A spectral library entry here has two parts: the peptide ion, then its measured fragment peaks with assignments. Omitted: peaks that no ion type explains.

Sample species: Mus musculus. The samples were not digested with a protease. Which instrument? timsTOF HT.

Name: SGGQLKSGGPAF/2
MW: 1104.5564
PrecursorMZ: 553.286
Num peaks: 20
313.113 5 b4-NH3
330.139 12 b4
330.176 9 int KSGG
334.179 10 y3
386.703 7 b9++
426.202 8 b5-NH3
426.220 9 b10-H2O++
426.715 7 b10-NH3++
435.230 12 b10++
443.223 19 b5
470.747 7 b11++
509.770 5 y11++
535.256 9 y6
571.328 6 b6
658.346 5 b7
663.347 45 y7
754.388 5 b9-H2O
772.397 100 b9
776.431 22 y8
940.484 35 b11
Estimated confidence: 99%

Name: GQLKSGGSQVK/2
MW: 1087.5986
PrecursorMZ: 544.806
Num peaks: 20
246.178 6 y2
281.158 4 b3-H2O
395.732 3 y8++
422.219 3 b9++
427.266 12 b4
452.267 9 y9++
461.267 3 y4
507.789 7 y10-NH3++
516.298 8 y10++
518.288 3 y5
535.802 7 parent-H2O++
536.288 6 parent-NH3++
575.320 14 y6
645.332 3 y7-NH3
662.349 100 y7
790.442 28 y8
843.435 13 b9
903.529 13 y9
924.488 3 b10-H2O
942.496 8 b10
Estimated confidence: 99%

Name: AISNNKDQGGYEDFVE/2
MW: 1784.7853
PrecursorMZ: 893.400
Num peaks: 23
247.125 24 y2
394.199 16 y3
465.160 9 int GYED
500.246 25 b5
509.223 12 y4
628.349 16 b6
638.271 13 y5
696.807 76 b13++
697.308 100 b13++ isotope
743.367 14 b7
761.830 29 b14-NH3++
770.345 55 b14++
770.844 81 b14++ isotope
801.336 54 y6
810.866 12 b15-H2O++
811.358 12 b15-NH3++
811.856 17 b15-NH3++ isotope
819.879 34 b15++
884.394 14 parent-H2O++
884.883 10 parent-NH3++
884.897 17 parent-H2O++ isotope
915.366 10 y8
928.439 25 b9
Estimated confidence: 99%

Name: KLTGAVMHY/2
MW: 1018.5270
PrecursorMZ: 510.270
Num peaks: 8
319.138 83 y2
501.261 20 parent-H2O++
501.755 10 parent-NH3++
549.252 12 y4
677.307 11 y6
701.403 24 b7
778.354 100 y7
891.439 10 y8
Estimated confidence: 99%

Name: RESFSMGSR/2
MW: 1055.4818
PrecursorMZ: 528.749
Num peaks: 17
245.125 4 y2-NH3
286.148 5 b2
319.174 5 y3
450.222 4 y4
519.747 69 parent-H2O++
520.235 84 parent-NH3++
520.740 100 parent-NH3++ isotope
537.250 13 y5
579.287 5 a5
607.280 10 b5
721.304 8 b6-NH3
738.322 13 b6
771.340 8 y7
795.353 5 b7
854.384 5 a8
882.382 20 b8
900.386 22 y8
Estimated confidence: 99%